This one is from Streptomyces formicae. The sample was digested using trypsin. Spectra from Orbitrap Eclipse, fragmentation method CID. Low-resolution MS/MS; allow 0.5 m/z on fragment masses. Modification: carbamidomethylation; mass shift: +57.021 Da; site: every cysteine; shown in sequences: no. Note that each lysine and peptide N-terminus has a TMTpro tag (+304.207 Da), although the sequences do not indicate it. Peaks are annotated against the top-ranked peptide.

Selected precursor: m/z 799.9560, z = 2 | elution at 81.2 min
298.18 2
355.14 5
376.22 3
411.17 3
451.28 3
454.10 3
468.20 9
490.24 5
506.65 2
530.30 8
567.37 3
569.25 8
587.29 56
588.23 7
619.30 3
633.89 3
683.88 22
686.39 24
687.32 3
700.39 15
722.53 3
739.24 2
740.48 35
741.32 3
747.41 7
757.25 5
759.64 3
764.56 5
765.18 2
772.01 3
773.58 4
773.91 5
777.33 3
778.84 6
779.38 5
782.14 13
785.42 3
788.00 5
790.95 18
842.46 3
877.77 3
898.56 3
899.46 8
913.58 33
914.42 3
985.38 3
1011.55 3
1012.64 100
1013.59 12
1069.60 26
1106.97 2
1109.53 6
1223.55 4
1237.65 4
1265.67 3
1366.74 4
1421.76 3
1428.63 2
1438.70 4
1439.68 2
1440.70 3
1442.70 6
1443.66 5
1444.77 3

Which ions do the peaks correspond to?
530.30 y5 | 686.39 y7 | 785.42 y8 | 842.46 y9 | 899.46 y10 | 1012.64 y11 | 1109.53 y12 | 1223.55 y13 | 376.22 b1 | 490.24 b2 | 700.39 b4 | 913.58 b7 | 1069.60 b9 | 1237.65 b11 | 1366.74 b12 | 740.48 b5-NH3 | 569.25 y6-H2O or b3-H2O | 587.29 y6 or b3 | 790.95 prec-H2O²⁺ | 687.32 y7 13C | 741.32 b5-NH3 13C | 914.42 b7 13C | 1013.59 y11 13C

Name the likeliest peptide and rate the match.
- ANPIGGVVGPAELT, probability 0.99